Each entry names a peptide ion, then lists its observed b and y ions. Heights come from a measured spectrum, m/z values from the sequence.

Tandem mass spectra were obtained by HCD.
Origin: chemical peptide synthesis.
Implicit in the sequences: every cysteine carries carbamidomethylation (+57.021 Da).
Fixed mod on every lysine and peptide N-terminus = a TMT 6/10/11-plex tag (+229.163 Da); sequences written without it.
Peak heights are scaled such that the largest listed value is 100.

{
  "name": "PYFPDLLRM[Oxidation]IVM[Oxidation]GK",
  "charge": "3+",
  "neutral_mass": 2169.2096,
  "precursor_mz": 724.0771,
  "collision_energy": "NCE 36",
  "peaks": [[376.276, 16, "y1"], [433.297, 28, "y2"], [490.286, 28, "b2"], [580.333, 16, "y3"], [616.355, 24, "b8²⁺"], [637.355, 44, "b3"], [661.398, 16, "y9²⁺"], [679.401, 16, "y4"], [767.438, 8, "y11²⁺"], [792.485, 8, "y5"], [849.434, 100, "b5"], [939.521, 28, "y6"], [962.518, 24, "b6"], [1075.603, 12, "b7"]]
}

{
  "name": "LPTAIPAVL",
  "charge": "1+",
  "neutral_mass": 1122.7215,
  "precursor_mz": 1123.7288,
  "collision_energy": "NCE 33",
  "peaks": [[231.170, 3, "y2"], [343.254, 64, "b1"], [399.260, 17, "y4"], [440.307, 3, "b2"], [512.344, 2, "y5"], [541.355, 12, "b3"], [612.392, 100, "b4"], [725.476, 88, "b5"], [781.482, 3, "y8"], [822.529, 1, "b6"], [893.566, 7, "b7"], [992.634, 5, "b8"]]
}

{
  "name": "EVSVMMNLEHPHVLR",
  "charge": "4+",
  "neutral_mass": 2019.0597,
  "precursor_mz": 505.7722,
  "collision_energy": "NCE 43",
  "peaks": [[175.119, 25, "y1"], [262.669, 5, "y4²⁺"], [288.203, 10, "y2"], [311.195, 8, "y5²⁺"], [334.194, 13, "y8³⁺"], [359.213, 62, "b1"], [379.725, 5, "y6²⁺"], [387.271, 13, "y3"], [444.246, 1, "y7²⁺"], [458.281, 47, "b2"], [500.788, 2, "y8²⁺"], [524.330, 17, "y4"], [545.313, 100, "b3"], [557.809, 3, "y9²⁺"], [621.383, 97, "y5"], [644.382, 40, "b4"], [758.442, 22, "y6"], [775.422, 10, "b5"], [887.485, 11, "y7"], [1000.569, 3, "y8"], [1114.612, 2, "y9"]]
}

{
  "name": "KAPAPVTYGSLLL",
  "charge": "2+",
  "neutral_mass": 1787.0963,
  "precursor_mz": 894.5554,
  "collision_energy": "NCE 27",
  "peaks": [[245.186, 3, "y2"], [511.842, 8, "b6²⁺"], [562.366, 11, "b7²⁺"], [587.428, 4, "b1"], [643.897, 15, "b8²⁺"], [658.465, 6, "b2"], [665.387, 2, "y6"], [672.408, 18, "b9²⁺"], [715.924, 79, "b10²⁺"], [766.435, 2, "y7"], [772.466, 100, "b11²⁺"], [826.555, 9, "b4"], [829.008, 82, "b12²⁺"], [962.556, 2, "y9"], [1022.676, 6, "b6"], [1123.724, 4, "b7"], [1130.646, 2, "y11"], [1286.787, 2, "b8"], [1343.809, 1, "b9"], [1430.841, 1, "b10"]]
}